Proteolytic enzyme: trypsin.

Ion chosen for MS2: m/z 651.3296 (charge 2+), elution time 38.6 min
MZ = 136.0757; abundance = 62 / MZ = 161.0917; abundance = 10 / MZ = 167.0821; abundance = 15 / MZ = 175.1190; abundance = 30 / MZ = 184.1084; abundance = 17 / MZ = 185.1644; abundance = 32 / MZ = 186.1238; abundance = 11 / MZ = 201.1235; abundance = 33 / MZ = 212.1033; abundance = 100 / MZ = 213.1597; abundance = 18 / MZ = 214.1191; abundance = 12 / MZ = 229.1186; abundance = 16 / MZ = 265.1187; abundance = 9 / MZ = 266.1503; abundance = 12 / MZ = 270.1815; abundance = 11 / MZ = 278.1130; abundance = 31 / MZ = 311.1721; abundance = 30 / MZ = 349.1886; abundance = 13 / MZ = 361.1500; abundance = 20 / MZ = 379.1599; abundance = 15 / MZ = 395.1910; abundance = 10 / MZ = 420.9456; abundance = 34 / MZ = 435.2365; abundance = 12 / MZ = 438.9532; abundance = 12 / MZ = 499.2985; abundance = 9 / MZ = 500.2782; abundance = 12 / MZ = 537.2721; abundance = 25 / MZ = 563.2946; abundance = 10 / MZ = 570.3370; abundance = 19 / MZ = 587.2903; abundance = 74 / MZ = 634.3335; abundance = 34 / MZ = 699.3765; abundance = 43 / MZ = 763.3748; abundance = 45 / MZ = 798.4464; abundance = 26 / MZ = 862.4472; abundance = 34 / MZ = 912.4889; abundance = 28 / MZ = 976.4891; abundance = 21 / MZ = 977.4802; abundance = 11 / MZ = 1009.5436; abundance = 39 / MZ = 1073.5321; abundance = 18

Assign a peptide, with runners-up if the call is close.
VEPNVEAQM[Oxidation]IR
Probability correct: 99%

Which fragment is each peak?
175.12 y1
435.24 y3
563.29 y4
634.33 y5
763.37 y6
862.45 y7
976.49 y8
1073.53 y9
537.27 y9(2+)
229.12 b2
499.30 y4-CH4SO
570.34 y5-CH4SO
699.38 y6-CH4SO
798.45 y7-CH4SO
912.49 y8-CH4SO
1009.54 y9-CH4SO
201.12 a2
311.17 int PNV

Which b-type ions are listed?
b2.

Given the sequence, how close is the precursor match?
Computed m/z 651.3295, giving +0.1 ppm error.

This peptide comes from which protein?
AP-2 complex subunit alpha (PTSG_08542, F2UJZ7, Salpingoeca rosetta), residues 871 to 881.

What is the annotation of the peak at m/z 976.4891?
m/z 976.4891 represents y8, namely the last 8 residues (NVEAQMIR), charge 1+.